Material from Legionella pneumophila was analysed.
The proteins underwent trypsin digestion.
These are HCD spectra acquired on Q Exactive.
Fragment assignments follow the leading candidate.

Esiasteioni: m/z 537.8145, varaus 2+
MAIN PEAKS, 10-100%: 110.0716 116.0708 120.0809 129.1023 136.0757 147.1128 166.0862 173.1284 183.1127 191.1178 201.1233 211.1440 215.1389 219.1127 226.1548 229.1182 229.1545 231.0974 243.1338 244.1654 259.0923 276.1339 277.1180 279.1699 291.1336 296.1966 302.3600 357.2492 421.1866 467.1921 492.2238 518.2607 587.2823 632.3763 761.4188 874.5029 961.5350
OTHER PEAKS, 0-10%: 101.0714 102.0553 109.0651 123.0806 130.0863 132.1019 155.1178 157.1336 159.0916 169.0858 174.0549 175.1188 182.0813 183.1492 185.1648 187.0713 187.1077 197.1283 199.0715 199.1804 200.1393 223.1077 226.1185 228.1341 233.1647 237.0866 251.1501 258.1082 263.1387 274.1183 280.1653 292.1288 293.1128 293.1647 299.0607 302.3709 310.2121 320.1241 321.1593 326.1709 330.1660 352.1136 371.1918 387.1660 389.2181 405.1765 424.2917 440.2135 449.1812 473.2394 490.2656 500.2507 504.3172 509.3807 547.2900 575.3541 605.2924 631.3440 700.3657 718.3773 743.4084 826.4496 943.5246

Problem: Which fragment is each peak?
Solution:
ion	m/z
int AF-CO	191.1178
imm F	120.0809
y2	244.1654
a2	173.1284
y7	761.4188
b2	201.1233
y6	632.3763
y9	961.5350
y8	874.5029
int AF	219.1127
int IE-CO	215.1389
y1-H2O	129.1023
b3-H2O	296.1966
int IE	243.1338
y3	357.2492
y2-H2O	226.1548
int LP	211.1440
int GAF	276.1339
y1	147.1128
b2-H2O	183.1127
int EGAF	405.1765
y9-H2O	943.5246
y7-H2O	743.4084
int GAFL	389.2181
int EG	187.0713
b7-H2O	700.3657
y4	504.3172
y1-NH3	130.0863
int LP-CO	183.1492
y5	575.3541
int EGA	258.1082
int SIE	330.1660
imm E	102.0553
int IEGA	371.1918
b7	718.3773

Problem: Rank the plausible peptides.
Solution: ISIEGAFLPK
Estimated confidence: firm

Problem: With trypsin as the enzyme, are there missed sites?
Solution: No.

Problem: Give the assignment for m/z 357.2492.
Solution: The ion y3 accounts for m/z 357.2492: the last 3 residues (LPK), charge 1+.

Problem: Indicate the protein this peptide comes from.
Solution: SURF1-like protein (NCTC12000_00544, A0A378K190), residues 73 to 82; it is shared, with other genes numbering 3.

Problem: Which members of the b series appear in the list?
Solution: b2 and b7.